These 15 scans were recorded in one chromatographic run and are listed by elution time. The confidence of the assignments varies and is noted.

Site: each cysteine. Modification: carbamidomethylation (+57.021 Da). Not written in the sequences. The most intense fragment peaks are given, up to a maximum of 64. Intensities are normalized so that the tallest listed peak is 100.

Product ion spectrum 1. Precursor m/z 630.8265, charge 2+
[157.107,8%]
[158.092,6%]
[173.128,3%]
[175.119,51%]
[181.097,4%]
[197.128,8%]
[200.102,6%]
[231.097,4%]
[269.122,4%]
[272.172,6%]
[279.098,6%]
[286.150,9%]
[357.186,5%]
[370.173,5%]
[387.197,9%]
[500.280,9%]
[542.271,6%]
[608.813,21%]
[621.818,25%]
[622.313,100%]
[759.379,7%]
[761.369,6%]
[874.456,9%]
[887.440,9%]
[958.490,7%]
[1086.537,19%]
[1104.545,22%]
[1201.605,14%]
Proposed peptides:
1) RTELMQQAQR	almost certain
Elemental formula: C50H89N19O17S; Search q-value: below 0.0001
Explained peaks:
175.12	y1
761.37	y6
874.46	y7
1104.55	y9
387.20	b3
500.28	b4
759.38	b6
887.44	b7
958.49	b8
1086.54	b9
157.11	y1-H2O
158.09	y1-NH3
286.15	y2-NH3
357.19	y3-NH3
370.17	b3-NH3
621.82	p-H2O^2
622.31	p-NH3^2
200.10	int. QA
231.10	int. TE

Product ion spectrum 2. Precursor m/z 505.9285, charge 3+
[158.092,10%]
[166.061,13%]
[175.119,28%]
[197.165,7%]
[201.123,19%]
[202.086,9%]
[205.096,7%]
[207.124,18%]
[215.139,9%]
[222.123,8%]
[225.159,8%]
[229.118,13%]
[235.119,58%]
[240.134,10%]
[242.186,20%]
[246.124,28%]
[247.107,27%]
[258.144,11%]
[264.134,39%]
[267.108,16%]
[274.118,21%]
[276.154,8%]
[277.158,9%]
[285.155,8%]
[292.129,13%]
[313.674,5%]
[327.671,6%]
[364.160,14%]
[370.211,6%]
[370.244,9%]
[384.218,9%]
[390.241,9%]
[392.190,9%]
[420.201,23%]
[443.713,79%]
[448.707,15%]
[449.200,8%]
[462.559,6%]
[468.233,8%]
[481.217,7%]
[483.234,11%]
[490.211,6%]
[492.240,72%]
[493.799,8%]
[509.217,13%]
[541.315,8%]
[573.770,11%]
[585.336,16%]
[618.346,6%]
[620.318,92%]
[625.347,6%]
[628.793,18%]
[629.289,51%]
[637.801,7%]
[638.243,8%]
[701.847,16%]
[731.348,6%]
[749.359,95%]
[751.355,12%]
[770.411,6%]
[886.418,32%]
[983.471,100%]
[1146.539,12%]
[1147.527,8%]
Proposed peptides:
1) LKQYPHELSGGMR	almost certain
Elemental formula: C66H106N20O19S; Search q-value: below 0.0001
Explained peaks:
175.12	y1
420.20	y4
620.32	y6
749.36	y7
886.42	y8
443.71	y8^2
983.47	y9
492.24	y9^2
1146.54	y10
573.77	y10^2
637.80	y11^2
701.85	y12^2
468.23	y12^3
242.19	b2
370.24	b3
158.09	y1-NH3
490.21	y5-NH3
731.35	y7-H2O
483.23	y9-H2O^2
628.79	y11-H2O^2
629.29	y11-NH3^2
225.16	b2-NH3
201.12	int. LS
207.12	int. PH-CO
235.12	int. PH
240.13	int. LSG-H2O
258.14	int. LSG
264.13	int. QY-CO
267.11	int. HE
292.13	int. QY
364.16	int. PHE

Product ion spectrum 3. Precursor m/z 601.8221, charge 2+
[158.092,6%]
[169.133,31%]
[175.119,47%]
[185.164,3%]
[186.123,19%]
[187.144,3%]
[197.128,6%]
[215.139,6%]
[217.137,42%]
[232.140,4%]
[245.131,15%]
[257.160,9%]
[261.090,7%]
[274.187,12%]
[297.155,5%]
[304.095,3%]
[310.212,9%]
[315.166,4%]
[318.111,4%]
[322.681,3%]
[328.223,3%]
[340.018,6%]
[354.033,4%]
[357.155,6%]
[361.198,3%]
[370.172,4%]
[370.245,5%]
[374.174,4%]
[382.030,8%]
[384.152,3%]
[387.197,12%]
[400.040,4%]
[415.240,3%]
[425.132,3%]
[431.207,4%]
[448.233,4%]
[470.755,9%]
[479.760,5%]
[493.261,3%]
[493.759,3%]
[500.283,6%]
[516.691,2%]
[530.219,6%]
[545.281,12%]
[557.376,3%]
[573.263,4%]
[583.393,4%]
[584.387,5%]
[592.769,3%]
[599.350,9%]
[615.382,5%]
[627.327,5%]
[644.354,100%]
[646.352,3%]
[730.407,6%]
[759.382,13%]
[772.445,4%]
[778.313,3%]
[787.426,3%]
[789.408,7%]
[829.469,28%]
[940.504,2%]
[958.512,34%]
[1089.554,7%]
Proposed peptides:
1) IMEGKPVCIR	almost certain
Elemental formula: C51H91N15O14S2; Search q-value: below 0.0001
Explained peaks:
175.12	y1
448.23	y3
644.35	y5
322.68	y5^2
772.45	y6
829.47	y7
415.24	y7^2
958.51	y8
479.76	y8^2
1089.55	y9
545.28	y9^2
245.13	b2
374.17	b3
158.09	y1-NH3
431.21	y3-NH3
627.33	y5-NH3
940.50	y8-H2O
470.76	y8-H2O^2
217.14	a2
169.13	int. PV-CO
186.12	int. GK
197.13	int. PV
261.09	int. ME
297.16	int. EGK-H2O
315.17	int. EGK
318.11	int. MEG

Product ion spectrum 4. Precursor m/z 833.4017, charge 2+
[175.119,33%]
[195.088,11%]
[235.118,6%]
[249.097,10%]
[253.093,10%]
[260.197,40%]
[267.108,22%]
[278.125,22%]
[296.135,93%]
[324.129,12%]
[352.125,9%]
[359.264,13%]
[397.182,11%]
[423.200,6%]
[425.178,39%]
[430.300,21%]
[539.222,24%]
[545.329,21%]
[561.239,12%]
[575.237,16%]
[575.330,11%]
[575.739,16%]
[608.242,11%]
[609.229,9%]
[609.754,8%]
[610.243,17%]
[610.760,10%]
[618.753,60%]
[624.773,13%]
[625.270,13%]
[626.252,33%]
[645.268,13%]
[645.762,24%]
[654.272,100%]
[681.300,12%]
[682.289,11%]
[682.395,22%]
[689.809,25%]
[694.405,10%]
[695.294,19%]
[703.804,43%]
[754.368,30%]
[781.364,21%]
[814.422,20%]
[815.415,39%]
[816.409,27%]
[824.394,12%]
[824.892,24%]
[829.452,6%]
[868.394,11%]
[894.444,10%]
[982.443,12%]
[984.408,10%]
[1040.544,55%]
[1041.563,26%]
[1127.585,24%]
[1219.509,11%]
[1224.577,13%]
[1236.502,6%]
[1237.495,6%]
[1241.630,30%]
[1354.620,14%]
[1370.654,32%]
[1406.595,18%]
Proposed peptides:
1) TGHENSPNFHDAVIK	almost certain
Elemental formula: C72H108N22O24; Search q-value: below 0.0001
Explained peaks:
260.20	y2
359.26	y3
430.30	y4
545.33	y5
682.40	y6
829.45	y7
1040.54	y9
1127.59	y10
1241.63	y11
1370.65	y12
754.37	y13^2
296.14	b3
425.18	b4
539.22	b5
626.25	b6
984.41	b9
561.24	b10^2
1236.50	b11
618.75	b11^2
654.27	b12^2
1406.60	b13
703.80	b13^2
278.13	b3-H2O
608.24	b6-H2O
609.23	b6-NH3
609.75	b11-H2O^2
610.24	b11-NH3^2
645.27	b12-H2O^2
645.76	b12-NH3^2
695.29	b13-NH3^2
397.18	a4
824.39	p-H2O^2
824.89	p-NH3^2
195.09	int. GH
249.10	int. HE-H2O
253.09	int. HD
267.11	int. HE
324.13	int. GHE
423.20	int. HDAV
682.29	int. PNFHDA
1237.50	b11 iso1

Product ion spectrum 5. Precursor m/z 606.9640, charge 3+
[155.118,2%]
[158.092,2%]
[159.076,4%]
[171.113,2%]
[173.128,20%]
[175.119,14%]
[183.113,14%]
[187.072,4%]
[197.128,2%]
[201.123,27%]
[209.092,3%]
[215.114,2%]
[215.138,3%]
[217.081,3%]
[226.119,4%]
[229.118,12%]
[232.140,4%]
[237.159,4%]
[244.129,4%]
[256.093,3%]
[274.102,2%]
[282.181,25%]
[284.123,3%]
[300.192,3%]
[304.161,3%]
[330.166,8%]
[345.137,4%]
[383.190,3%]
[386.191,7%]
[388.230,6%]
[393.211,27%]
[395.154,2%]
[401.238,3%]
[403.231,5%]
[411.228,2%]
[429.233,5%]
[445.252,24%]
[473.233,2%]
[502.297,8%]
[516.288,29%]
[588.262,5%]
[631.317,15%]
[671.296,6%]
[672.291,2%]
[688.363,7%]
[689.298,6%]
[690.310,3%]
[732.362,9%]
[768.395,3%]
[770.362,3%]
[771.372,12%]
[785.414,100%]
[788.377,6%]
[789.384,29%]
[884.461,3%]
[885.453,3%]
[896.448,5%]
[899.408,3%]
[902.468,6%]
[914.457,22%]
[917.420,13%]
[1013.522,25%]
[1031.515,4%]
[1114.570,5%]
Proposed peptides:
1) DKTGADTVEIGTDAGGVGR	almost certain
Elemental formula: C73H123N23O31; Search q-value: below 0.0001
Explained peaks:
175.12	y1
232.14	y2
388.23	y4
445.25	y5
516.29	y6
631.32	y7
732.36	y8
789.38	y9
902.47	y10
1031.52	y11
244.13	b2
473.23	b5
588.26	b6
788.38	b8
917.42	b9
158.09	y1-NH3
215.11	y2-NH3
771.37	y9-H2O
386.19	y9-H2O^2
884.46	y10-H2O
226.12	b2-H2O
671.30	b7-H2O
770.36	b8-H2O
899.41	b9-H2O
256.09	int. GTD-H2O
274.10	int. GTD
330.17	int. TVE
345.14	int. TGAD
Looks chimeric with: VTVEPGEVVER, charge 2, m/z 607.32; its peaks: b2 201.12, b3 300.19, y2 304.16, y3 403.23, b4 429.23, y4 502.30, y6 688.36, y7 785.41, y8 914.46, y9 1013.52, y10 1114.57

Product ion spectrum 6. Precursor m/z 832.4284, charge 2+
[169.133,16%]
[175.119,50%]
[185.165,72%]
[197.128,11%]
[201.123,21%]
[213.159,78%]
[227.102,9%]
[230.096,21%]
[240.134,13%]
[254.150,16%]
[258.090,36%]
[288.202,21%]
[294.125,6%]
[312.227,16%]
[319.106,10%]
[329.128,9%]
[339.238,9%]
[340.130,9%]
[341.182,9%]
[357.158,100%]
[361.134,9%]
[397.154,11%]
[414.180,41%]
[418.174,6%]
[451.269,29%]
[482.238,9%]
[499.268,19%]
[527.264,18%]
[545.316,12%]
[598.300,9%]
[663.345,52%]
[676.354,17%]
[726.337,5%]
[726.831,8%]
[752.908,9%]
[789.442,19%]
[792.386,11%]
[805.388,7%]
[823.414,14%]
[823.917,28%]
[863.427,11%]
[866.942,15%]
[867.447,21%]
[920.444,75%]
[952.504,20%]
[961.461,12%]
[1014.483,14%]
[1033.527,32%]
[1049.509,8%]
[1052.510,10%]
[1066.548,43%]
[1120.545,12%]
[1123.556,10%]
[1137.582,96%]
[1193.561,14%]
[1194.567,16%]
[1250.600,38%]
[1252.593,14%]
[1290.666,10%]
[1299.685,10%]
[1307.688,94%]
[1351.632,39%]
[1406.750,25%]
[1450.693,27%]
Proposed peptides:
1) CPVGIANYLMNQKR	highly likely
Elemental formula: C71H118N22O20S2; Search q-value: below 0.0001
Explained peaks:
175.12	y1
545.32	y4
676.35	y5
789.44	y6
952.50	y7
1066.55	y8
1137.58	y9
1307.69	y11
1406.75	y12
258.09	b2
357.16	b3
414.18	b4
527.26	b5
598.30	b6
1049.51	y8-NH3
1120.55	y9-NH3
1290.67	y11-NH3
230.10	a2
499.27	a5
823.41	p-H2O^2
823.92	p-NH3^2
169.13	int. PV-CO
197.13	int. PV
254.15	int. PVG
Looks chimeric with: VIVTGCLGAEPDYIR, charge 2, m/z 831.93; its peaks: b2 213.16, y2 288.20, b3 312.23, y3 451.27, y5 663.35, y6 792.39, y7 863.43, y8 920.44, y9 1033.53, y10 1193.56, y12 1351.63, y13 1450.69

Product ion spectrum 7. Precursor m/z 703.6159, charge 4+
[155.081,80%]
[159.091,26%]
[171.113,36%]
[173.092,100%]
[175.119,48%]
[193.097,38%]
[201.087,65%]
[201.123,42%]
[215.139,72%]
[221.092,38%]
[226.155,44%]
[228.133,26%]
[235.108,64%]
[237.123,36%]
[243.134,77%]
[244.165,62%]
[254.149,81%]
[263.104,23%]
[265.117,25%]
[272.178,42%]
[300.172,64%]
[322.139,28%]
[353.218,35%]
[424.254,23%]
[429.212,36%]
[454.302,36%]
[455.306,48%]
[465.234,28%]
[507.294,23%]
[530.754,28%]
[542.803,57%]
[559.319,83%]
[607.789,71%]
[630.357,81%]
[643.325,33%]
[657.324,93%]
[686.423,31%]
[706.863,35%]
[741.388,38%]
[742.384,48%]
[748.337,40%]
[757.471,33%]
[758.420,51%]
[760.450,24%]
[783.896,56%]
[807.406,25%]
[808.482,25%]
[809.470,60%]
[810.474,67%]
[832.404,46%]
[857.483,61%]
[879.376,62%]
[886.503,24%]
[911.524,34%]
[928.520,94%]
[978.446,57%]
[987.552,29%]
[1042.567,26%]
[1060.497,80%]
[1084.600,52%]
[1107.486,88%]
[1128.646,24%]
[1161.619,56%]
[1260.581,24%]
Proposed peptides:
1) AEPGNANHLGAPMPGVVATVAVQAGQQVK	highly likely
Elemental formula: C121H199N37O38S; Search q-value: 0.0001
Explained peaks:
559.32	y5
630.36	y6
758.42	y7
857.48	y8
928.52	y9
1128.65	y11
201.09	b2
1260.58	b13
741.39	y7-NH3
173.09	a2
254.15	int. PGV
353.22	int. PGVV
424.25	int. PGVVA

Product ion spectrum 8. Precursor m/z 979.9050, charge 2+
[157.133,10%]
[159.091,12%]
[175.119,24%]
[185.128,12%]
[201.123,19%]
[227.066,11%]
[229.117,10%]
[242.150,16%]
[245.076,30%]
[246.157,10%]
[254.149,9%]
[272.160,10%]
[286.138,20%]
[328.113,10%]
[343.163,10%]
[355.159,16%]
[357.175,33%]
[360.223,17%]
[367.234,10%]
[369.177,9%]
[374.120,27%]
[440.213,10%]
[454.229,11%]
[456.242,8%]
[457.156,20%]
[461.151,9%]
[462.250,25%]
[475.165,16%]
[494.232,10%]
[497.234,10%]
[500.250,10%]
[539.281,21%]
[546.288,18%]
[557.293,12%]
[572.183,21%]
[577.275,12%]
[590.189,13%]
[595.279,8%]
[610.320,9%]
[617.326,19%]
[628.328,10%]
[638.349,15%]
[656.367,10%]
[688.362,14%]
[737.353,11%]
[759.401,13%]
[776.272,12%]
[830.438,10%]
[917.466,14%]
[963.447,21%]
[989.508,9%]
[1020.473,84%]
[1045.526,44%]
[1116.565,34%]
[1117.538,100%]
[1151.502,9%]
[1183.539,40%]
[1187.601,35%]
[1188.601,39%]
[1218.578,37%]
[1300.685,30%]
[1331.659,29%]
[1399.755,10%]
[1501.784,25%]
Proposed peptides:
1) [+42.0106]-SDETDWYGPEAATFGDR	almost certain
Elemental formula: C85H115N21O33; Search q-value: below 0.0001
Explained peaks:
175.12	y1
494.23	y4
595.28	y5
737.35	y7
963.45	y9
1020.47	y10
1183.54	y11
245.08	b2
374.12	b3
475.17	b4
590.19	b5
776.27	b6
577.28	y5-H2O
227.07	b2-H2O
457.16	b4-H2O
572.18	b5-H2O
355.16	int. GPEA
369.18	int. PEAA
461.15	int. DETD
159.09	imm W
Looks chimeric with: ALGDVTVLAAGASAAAAGEAAAK, charge 2, m/z 978.52; its peaks: b2 185.13, b3 242.15, b4 357.18, y4 360.22, b5 456.24, y6 546.29, b6 557.29, y7 617.33, y8 688.36, y9 759.40, y10 830.44, y11 917.47, y13 1045.53, y14 1116.57, y15 1187.60, y16 1300.69, y17 1399.76

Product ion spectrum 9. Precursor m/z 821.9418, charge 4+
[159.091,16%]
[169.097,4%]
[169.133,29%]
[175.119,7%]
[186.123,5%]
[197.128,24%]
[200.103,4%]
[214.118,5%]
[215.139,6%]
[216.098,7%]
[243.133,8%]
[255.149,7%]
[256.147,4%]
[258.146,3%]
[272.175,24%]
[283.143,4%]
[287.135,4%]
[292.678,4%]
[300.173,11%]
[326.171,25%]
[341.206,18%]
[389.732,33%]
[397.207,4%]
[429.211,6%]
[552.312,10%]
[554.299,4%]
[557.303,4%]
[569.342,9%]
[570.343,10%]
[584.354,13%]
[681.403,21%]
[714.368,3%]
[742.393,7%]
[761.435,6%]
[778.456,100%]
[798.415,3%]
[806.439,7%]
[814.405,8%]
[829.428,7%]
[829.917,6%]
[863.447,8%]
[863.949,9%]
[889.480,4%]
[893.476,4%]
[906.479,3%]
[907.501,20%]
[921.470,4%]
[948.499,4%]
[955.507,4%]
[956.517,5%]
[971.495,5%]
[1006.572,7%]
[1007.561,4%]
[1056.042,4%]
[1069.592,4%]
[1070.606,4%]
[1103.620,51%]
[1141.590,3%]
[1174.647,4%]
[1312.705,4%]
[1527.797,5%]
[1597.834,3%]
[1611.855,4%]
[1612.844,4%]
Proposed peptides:
1) WLEGVTFSPDRPLINVSQAAPVEPPPQALR	highly likely
Elemental formula: C150H234N40O43; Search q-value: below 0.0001
Explained peaks:
175.12	y1
584.35	y5
292.68	y5^2
681.40	y6
341.21	y6^2
778.46	y7
389.73	y7^2
907.50	y8
1006.57	y9
1103.62	y10
552.31	y10^2
1174.65	y11
300.17	b2
429.21	b3
1611.86	b14
806.44	b14^2
863.45	b15^2
956.52	b17^2
1056.04	b19^2
761.44	y7-NH3
889.48	y8-H2O
272.18	a2
169.10	int. AP
169.13	int. PV-CO
186.12	int. NV-CO
197.13	int. PV
200.10	int. QA
214.12	int. NV
215.14	int. LE-CO
216.10	int. SQ
243.13	int. LE
258.15	int. GVT
287.14	int. SQA
326.17	int. PVE
397.21	int. APVE
159.09	imm W
863.95	b15^2 iso1

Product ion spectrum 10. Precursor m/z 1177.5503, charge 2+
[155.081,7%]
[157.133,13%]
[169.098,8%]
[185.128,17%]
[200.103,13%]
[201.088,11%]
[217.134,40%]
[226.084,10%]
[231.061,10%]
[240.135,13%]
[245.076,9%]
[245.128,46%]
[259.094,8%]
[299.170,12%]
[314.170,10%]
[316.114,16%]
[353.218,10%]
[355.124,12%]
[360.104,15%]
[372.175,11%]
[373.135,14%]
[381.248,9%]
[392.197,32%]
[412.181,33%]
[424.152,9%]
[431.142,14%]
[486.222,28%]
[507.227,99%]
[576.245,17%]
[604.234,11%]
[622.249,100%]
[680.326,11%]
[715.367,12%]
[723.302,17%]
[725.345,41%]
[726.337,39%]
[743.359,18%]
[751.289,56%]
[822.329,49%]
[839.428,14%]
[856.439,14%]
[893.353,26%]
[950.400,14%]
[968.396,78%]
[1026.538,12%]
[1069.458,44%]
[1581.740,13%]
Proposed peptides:
1) ALEENSVIVAQMTPFFDDEAAG	highly likely
Elemental formula: C103H156N24O37S; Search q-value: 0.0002
Explained peaks:
968.40	y9
1069.46	y10
185.13	b2
314.17	b3
743.36	b7
856.44	b8
1026.54	b10
200.10	y3-H2O
725.35	b7-H2O
726.34	b7-NH3
157.13	a2
299.17	int. VAQ
316.11	int. DEA
355.12	int. EEN-H2O
360.10	int. DDE
372.18	int. LEE
373.14	int. EEN
392.20	int. PFF
431.14	int. DDEA
507.23	int. PFFD
622.25	int. PFFDD
751.29	int. PFFDDE

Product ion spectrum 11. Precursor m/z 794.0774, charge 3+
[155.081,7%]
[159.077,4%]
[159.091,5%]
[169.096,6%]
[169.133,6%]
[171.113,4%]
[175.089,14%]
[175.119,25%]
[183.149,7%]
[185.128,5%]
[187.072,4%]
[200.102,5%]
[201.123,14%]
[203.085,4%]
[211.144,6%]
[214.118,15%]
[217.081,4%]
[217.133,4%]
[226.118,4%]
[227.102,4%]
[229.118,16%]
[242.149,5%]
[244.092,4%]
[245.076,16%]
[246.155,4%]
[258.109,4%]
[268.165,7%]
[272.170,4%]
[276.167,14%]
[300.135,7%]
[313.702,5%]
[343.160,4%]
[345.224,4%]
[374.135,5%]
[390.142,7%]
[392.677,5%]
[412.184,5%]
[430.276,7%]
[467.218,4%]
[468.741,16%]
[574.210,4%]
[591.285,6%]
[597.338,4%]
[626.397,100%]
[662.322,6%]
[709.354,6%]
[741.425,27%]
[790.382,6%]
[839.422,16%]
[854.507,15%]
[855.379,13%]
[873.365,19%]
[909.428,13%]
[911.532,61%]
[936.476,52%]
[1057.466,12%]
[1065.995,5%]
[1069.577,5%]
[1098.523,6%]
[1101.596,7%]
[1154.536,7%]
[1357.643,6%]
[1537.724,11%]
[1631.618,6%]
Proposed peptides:
1) AMPLPEM[+15.9949]EAALDALGLDPVALAR	highly likely
Elemental formula: C104H174N26O33S2; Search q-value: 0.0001
Explained peaks:
175.12	y1
246.16	y2
430.28	y4
626.40	y6
313.70	y6^2
741.43	y7
854.51	y8
911.53	y9
203.09	b2
300.14	b3
1057.47	b10
175.09	a2
159.08	int. DA-CO
171.11	int. LG
183.15	int. PL-CO
185.13	int. AL
187.07	int. DA
201.12	int. LD-CO
211.14	int. PL
227.10	int. PE
229.12	int. LD
242.15	int. ALG
268.17	int. PVA
374.14	int. PEM[+15.9949]

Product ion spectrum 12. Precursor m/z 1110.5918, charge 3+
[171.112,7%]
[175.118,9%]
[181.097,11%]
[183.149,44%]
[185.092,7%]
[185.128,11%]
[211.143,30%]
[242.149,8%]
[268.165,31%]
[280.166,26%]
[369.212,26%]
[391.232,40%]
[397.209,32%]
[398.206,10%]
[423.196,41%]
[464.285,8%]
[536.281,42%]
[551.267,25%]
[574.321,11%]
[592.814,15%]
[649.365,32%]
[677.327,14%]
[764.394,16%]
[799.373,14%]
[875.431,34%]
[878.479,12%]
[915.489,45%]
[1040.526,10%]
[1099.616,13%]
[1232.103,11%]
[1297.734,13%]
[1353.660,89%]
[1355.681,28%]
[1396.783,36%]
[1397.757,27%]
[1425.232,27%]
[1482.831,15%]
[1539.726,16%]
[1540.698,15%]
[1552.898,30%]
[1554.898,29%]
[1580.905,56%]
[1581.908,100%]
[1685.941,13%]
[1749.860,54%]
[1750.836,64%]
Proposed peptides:
1) LAPTVYIPREDLLVPLGEPSELQTFCPFK	highly likely
Elemental formula: C155H241N35O44S; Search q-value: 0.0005
Explained peaks:
391.23	y3
551.27	y4
799.37	y6
1040.53	y8
1353.66	y11
677.33	y11^2
1539.73	y13
1749.86	y15
875.43	y15^2
185.13	b2
1580.91	b14
464.29	b5-H2O
268.17	int. PLG
369.21	int. APTV
397.21	int. PLGE
574.32	int. PTVYI
1581.91	b14 iso1

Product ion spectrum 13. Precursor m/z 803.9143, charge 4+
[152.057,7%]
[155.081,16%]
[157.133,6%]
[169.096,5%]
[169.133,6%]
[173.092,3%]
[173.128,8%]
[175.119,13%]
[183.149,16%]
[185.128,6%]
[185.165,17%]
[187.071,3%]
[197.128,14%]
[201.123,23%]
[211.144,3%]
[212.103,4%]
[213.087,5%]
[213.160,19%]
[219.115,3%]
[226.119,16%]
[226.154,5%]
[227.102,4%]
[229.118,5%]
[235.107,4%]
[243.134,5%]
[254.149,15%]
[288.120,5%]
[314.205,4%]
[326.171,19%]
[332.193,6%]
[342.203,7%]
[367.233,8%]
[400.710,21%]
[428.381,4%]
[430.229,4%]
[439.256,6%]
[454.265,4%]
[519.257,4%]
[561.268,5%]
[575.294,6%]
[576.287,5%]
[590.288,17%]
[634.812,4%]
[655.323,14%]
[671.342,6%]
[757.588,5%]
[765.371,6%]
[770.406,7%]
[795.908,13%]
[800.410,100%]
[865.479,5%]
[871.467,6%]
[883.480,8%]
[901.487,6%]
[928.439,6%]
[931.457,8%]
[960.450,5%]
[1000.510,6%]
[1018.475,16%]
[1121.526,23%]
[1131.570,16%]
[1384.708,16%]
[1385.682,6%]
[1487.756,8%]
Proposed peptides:
1) VTSAAGTVTLPVEITDAMAPGVLSMPQGWGQK	highly likely
Elemental formula: C141H230N36O45S2; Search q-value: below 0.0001
Explained peaks:
332.19	y3
575.29	y5
800.41	y7
400.71	y7^2
931.46	y8
1018.48	y9
1131.57	y10
1384.71	y13
201.12	b2
430.23	b5
901.49	b10
928.44	y18-H2O^2
770.41	b9-H2O
883.48	b10-H2O
173.13	a2
226.12	int. APG
254.15	int. PGV
288.12	int. TDA
326.17	int. PVE
342.20	int. VEI
367.23	int. PGVL
439.26	int. LPVE
454.27	int. PGVLS

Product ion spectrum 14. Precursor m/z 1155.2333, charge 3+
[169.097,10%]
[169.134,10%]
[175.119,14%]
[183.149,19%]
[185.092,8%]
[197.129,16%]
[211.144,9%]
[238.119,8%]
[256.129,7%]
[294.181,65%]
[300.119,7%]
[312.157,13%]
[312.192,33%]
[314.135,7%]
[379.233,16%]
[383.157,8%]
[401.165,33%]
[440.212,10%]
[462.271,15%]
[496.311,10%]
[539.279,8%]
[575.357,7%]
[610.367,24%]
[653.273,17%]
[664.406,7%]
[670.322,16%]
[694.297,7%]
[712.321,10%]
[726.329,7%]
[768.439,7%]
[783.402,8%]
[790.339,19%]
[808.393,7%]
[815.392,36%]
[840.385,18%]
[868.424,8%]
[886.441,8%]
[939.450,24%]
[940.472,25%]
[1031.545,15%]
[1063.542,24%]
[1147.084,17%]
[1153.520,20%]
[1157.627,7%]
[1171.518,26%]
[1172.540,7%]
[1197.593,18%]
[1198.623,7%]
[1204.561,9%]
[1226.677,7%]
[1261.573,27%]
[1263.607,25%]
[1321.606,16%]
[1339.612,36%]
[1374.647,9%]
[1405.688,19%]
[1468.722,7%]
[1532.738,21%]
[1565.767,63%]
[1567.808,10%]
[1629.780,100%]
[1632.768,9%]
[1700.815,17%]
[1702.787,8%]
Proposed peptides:
1) SPDTPVDQVMTPAPLTLAPSAIGSDVLHAMM[+15.9949]ER	about even
2) SPDTPVDQVMTPAPLTLAPSAIGSDVLHAM[+15.9949]MER	about even
Positional isomers that this scan does not fully resolve.
Explained peaks, assuming the first:
175.12	y1
653.27	y5
790.34	y6
1204.56	y10
1261.57	y11
1374.65	y12
1532.74	y14
1629.78	y15
815.39	y15^2
1700.82	y16
1147.08	y22^2
1197.59	y23^2
185.09	b2
300.12	b3
401.17	b4
712.32	b7
840.39	b8
939.45	b9
1171.52	b11
1339.61	b13
1468.72	y14-CH4SO
383.16	b4-H2O
694.30	b7-H2O
1153.52	b11-H2O
1321.61	b13-H2O
1632.77	b16-H2O
169.10	int. PA
169.13	int. PV-CO
183.15	int. PL-CO
197.13	int. PV
211.14	int. PL
238.12	int. APS-H2O
256.13	int. APS
294.18	int. PLT-H2O
312.16	int. PVD
312.19	int. PLT
314.14	int. PDT
379.23	int. PAPL
440.21	int. PVDQ
496.31	int. PLTLA
670.32	int. PVDQVM

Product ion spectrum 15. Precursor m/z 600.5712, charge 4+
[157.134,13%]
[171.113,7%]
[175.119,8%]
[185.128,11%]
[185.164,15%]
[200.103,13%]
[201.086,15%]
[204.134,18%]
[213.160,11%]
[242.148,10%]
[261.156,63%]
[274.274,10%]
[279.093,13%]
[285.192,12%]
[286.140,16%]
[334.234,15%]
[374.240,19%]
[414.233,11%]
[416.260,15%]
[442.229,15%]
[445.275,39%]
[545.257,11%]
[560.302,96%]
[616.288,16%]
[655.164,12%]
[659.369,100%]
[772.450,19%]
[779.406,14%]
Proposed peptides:
1) AGALESIEAVAKDTAEALVDALGGK	highly likely
Elemental formula: C103H175N27O38; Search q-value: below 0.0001
Explained peaks:
204.13	y2
261.16	y3
374.24	y4
445.28	y5
560.30	y6
659.37	y7
772.45	y8
200.10	b3
442.23	b5
414.23	a5
157.13	int. AL-CO
171.11	int. AV
185.13	int. AL
185.16	int. LV-CO
201.09	int. EA
213.16	int. LV
242.15	int. GAL
286.14	int. VDA

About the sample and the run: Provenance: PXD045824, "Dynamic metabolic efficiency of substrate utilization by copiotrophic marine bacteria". The study covers Alteromonas macleodii and Ruegeria pomeroyi DSS-3. Recorded for this sample: strain: DSS-3; material: cells; medium: acetate. Digestion enzyme: trypsin. The spectra were recorded on Orbitrap Fusion.